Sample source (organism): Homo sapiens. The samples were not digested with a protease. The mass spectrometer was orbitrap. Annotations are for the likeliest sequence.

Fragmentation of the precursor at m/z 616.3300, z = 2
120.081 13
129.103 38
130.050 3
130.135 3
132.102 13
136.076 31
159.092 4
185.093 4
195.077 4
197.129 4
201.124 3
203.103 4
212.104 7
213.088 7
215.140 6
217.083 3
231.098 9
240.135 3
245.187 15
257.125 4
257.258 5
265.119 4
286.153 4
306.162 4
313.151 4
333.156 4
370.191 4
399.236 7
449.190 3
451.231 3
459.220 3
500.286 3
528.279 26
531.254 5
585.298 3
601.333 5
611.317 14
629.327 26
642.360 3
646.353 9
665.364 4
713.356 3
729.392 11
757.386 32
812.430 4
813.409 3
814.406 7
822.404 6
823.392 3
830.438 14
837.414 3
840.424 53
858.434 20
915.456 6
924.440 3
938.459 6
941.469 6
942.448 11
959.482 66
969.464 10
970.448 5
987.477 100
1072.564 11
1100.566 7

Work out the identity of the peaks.
132.102 y1; 245.187 y2; 286.153 b2; 399.236 b3; 528.279 b4; 629.327 b5; 757.386 b6; 858.434 b7; 987.477 b8; 1100.566 b9; 611.317 b5-H2O; 306.162 b5-H2O++; 370.191 b6-H2O++; 840.424 b7-H2O; 969.464 b8-H2O; 970.448 b8-NH3; 500.286 a4; 601.333 a5; 729.392 a6; 830.438 a7; 959.482 a8; 1072.564 a9; 203.103 internal ET-CO; 213.088 internal ET-H2O; 231.098 internal ET

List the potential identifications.
  REIETQTELL | 99%

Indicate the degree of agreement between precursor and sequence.
By calculation the m/z is 616.3301, which means an error of -0.1 ppm.

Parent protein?
Nectin-4 (NECTIN4, Q96NY8), residues 452 to 461.